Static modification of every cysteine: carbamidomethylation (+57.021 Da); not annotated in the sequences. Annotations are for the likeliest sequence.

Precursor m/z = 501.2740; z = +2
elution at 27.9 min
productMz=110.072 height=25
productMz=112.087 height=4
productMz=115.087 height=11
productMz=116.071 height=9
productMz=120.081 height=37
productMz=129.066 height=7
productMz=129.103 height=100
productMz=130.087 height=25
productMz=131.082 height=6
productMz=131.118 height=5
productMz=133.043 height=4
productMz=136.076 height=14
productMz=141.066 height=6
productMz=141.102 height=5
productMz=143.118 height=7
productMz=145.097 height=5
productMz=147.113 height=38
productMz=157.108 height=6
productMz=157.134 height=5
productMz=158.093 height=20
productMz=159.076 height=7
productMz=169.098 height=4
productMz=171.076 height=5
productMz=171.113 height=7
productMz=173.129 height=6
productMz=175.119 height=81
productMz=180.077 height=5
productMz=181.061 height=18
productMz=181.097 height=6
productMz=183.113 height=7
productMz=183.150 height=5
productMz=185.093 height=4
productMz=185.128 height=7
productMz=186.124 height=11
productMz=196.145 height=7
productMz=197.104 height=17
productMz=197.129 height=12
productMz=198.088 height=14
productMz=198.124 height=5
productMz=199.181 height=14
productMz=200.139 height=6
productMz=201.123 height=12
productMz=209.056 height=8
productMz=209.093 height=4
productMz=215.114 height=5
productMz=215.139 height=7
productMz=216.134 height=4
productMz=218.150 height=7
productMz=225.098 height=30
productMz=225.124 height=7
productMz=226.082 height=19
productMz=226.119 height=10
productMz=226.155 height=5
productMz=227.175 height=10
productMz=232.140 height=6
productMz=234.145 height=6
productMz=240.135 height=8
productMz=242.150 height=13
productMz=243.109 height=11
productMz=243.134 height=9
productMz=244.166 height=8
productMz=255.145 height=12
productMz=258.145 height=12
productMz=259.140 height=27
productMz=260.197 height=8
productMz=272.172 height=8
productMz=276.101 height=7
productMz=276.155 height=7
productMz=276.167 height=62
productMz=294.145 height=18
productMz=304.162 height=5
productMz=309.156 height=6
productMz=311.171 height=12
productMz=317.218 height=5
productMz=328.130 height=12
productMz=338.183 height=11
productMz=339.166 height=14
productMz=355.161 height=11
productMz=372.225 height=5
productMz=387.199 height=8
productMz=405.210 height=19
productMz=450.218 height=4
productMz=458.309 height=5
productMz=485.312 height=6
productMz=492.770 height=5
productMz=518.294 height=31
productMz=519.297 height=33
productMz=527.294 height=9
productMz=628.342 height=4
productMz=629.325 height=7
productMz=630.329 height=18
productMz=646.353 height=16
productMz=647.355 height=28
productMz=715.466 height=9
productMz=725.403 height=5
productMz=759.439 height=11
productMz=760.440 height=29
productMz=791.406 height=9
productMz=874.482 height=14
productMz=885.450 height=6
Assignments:
175.119 y1 +R
276.167 y2 +T
405.210 y3 +E
518.294 y4 +L
646.353 y5 +Q
759.439 y6 +L
243.109 b2 +QN
157.108 y1-H2O
158.093 y1-NH3
259.140 y2-NH3
387.199 y3-H2O
628.342 y5-H2O
629.325 y5-NH3
225.098 b2-H2O
226.082 b2-NH3
338.183 b3-H2O
339.166 b3-NH3
215.114 a2
112.087 imm. R-NH3
Candidate: QNLQLETR
Match confidence: 99%
Intensity explained: 30%
Bond coverage: 6 of 7
Organism: Mus musculus
Precursor neutral mass: 1000.533 Da
Residues the ladder does not order: Q1-N2

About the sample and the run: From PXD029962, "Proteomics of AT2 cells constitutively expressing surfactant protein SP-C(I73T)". The analysed material came from Mus musculus. Recorded for this sample: strain: C57BL/6J; material: isolated lung alveolar type 2 cells; genotype: Sftpc I73T knock-in (I73T/CreERT). Protein cleavage by trypsin. Fragmentation by HCD; spectra measured on Q Exactive HF.